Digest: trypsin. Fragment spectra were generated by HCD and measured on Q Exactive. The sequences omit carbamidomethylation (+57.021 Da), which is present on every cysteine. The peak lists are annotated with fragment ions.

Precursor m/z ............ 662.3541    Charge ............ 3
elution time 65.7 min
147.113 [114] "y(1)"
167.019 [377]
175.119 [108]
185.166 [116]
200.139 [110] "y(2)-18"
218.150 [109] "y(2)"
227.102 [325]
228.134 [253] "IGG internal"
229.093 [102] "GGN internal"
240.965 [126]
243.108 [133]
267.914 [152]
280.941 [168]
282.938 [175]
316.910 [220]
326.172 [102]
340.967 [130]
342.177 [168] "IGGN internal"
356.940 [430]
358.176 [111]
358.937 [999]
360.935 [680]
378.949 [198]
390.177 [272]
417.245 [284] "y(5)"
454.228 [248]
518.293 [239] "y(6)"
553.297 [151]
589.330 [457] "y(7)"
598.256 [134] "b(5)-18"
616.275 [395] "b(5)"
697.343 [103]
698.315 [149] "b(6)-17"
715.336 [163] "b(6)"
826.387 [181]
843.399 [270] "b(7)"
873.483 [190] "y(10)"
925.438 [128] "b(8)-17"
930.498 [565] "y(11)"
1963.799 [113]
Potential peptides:
#1 ENFPQVQVIGGNIATGAAAK - 0.99
Intensity explained: 41%
Neutral mass: 1984.040 Da